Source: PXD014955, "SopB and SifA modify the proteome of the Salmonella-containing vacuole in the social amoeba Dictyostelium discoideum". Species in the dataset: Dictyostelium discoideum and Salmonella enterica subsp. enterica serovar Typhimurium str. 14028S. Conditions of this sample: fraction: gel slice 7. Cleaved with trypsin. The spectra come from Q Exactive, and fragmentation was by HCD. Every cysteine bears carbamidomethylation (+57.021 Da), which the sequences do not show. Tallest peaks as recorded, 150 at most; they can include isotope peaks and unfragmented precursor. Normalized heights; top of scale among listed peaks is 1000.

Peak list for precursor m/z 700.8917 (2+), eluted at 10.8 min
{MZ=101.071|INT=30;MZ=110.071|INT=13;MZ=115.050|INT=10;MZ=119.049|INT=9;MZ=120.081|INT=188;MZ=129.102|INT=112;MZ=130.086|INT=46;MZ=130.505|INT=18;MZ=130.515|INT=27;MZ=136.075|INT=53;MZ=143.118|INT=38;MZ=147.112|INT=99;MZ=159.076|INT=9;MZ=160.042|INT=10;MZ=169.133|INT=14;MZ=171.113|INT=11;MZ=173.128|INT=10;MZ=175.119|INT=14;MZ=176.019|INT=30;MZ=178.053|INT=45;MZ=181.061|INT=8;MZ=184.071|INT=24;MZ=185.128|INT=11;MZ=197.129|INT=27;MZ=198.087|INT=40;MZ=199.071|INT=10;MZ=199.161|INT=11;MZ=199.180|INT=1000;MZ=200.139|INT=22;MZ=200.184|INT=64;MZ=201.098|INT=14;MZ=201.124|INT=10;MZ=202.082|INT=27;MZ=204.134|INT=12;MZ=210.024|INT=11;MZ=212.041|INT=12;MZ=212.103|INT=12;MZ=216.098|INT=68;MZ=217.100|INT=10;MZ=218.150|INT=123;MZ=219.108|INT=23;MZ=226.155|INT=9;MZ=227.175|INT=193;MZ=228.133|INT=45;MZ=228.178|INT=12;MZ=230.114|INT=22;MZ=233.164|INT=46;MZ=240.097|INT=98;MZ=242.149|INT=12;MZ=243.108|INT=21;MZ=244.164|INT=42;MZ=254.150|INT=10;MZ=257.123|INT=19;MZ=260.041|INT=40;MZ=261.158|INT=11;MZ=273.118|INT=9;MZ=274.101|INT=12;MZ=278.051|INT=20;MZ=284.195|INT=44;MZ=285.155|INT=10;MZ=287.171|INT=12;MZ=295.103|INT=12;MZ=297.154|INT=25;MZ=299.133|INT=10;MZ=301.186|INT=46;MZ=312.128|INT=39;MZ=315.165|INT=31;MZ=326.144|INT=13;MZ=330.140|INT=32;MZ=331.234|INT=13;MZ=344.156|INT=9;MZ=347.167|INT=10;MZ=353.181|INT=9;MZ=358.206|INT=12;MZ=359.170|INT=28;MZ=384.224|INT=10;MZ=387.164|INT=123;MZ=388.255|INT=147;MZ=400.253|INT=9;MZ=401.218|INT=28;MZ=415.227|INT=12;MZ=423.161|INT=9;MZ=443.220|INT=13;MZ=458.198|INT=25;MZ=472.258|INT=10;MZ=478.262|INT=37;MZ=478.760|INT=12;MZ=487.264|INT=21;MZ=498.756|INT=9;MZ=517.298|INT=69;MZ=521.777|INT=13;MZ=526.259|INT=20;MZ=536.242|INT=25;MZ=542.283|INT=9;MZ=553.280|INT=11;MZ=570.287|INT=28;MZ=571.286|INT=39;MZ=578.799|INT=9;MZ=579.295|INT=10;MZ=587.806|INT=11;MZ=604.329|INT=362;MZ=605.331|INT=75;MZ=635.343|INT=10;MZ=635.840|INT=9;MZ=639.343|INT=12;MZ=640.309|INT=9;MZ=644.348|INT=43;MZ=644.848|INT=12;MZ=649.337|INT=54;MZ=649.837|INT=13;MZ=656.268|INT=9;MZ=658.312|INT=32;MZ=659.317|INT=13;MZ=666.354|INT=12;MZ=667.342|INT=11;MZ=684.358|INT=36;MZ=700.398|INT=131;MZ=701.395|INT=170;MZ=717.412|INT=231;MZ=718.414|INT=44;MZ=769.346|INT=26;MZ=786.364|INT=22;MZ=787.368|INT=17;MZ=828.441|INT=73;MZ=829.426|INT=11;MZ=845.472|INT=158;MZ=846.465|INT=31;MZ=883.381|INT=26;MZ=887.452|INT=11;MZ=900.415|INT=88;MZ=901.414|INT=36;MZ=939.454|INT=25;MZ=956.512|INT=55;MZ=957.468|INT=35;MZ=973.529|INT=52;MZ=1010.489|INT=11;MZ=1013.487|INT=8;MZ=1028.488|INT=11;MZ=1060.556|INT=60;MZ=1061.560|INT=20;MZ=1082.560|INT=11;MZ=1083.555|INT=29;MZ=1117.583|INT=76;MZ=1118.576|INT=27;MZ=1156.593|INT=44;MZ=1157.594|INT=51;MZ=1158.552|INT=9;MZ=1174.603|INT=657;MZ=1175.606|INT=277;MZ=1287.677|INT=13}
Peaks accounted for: y_1+ at 147.11; y_2+ at 218.15; y_3+ at 331.23; y_4+ at 388.26; y_5+ at 517.30; y_6+ at 604.33; y_7+ at 717.41; y_8+ at 845.47; y_9+ at 973.53; y_9++ at 487.26; y_10+ at 1060.56; y_11+ at 1117.58; y_12+ at 1174.60; y_12++ at 587.81; y_13+ at 1287.68; y_13++ at 644.35; b_2+ at 227.18; b_3+ at 284.20; y_1-H2O+ at 129.10; y_1-NH3+ at 130.09; y_2-H2O+ at 200.14; y_2-NH3+ at 201.12; y_8-NH3+ at 828.44; y_9-H2O++ at 478.26; y_10-H2O++ at 521.78; y_12-H2O+ at 1156.59; y_12-H2O++ at 578.80; y_12-NH3++ at 579.30; y_13-H2O++ at 635.34; b_7-H2O+ at 666.35; b_7-NH3+ at 667.34; a_2+ at 199.18; internal GG at 115.05; internal IG-CO at 143.12; internal IG at 171.11; internal GGS-H2O at 184.07; internal LA at 185.13; internal SQ-H2O at 198.09; internal GGS at 202.08; internal SQ at 216.10; internal IGG at 228.13; internal QI at 242.15; internal QQ at 257.12; internal GSQ at 273.12; internal SEG at 274.10; internal IGGS at 315.17; internal SQQ-H2O at 326.14; internal GGSQ at 330.14; internal SQQ at 344.16; Q immonium at 101.07; a_2+ 13C at 200.18; internal SQ 13C at 217.10; b_2+ 13C at 228.18; y_9-H2O++ 13C at 478.76; y_6+ 13C at 605.33; y_13-H2O++ 13C at 635.84; y_13++ 13C at 644.85; y_7+ 13C at 718.41; y_10+ 13C at 1061.56; y_11+ 13C at 1118.58; y_12-H2O+ 13C at 1157.59; y_12+ 13C at 1175.61
Sequence: LIGGSQQISEGLAK
Probability correct: 0.99
Modifications: none
Formula: C60H105N17O21
Precursor error: +1.3 ppm
Explained intensity: 67%
Backbone bonds with an ion: 13 of 13
Source protein: Probable flavin-containing monoamine oxidase A (maoA, Q54IT3)
Residues: 209-222
Species: Dictyostelium discoideum
Precursor neutral mass: 1399.769 Da
Stretches of unproven order: none